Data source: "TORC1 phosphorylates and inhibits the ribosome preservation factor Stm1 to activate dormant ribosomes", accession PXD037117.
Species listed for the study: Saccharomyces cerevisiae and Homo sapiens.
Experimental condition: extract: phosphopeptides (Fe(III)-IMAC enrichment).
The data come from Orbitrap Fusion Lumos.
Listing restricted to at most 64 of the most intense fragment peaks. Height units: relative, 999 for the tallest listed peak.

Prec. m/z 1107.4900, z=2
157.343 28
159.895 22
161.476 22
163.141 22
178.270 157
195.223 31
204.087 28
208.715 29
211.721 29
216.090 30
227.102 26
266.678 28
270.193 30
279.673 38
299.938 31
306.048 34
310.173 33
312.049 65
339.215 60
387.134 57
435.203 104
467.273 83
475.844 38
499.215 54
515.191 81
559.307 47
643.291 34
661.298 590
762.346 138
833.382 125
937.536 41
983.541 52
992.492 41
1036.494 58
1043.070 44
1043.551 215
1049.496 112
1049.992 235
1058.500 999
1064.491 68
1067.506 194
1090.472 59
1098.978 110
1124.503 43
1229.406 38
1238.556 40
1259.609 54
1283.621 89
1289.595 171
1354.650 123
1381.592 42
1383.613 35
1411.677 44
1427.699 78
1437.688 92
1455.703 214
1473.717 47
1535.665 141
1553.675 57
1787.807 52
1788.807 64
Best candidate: RIS[Phospho]QTYFNYQATPEC[Carbamidomethyl]QK 95% / RISQT[Phospho]YFNYQATPEC[Carbamidomethyl]QK 5%
Chemical formula: C93H141N26O33PS
Monoisotopic mass: 2212.9613 Da
Precursor mass error: +1.9 ppm
Intensity explained: 57%
Precursor neutral mass: 2212.965 Da
Identified fragments (best match):
435.203	y(3)
661.298	y(5)
762.346	y(6)
833.382	y(7)
1124.503	y(9)
1238.556	y(10)
270.193	b(2)
1090.472	b(8)
1381.592	b(10)
1553.675	b(12)
643.291	y(5)-H2O
339.215	b(3)-H3PO4
467.273	b(4)-H3PO4
992.492	b(8)-H3PO4
1283.621	b(10)-H3PO4
1354.650	b(11)-H3PO4
1455.703	b(12)-H3PO4
1535.665	b(12)-H2O
1058.500	precursor-H3PO4 2+
1098.978	precursor-NH3 2+
227.102	int PE
387.134	int PEC[Carbamidomethyl]
515.191	int PEC[Carbamidomethyl]Q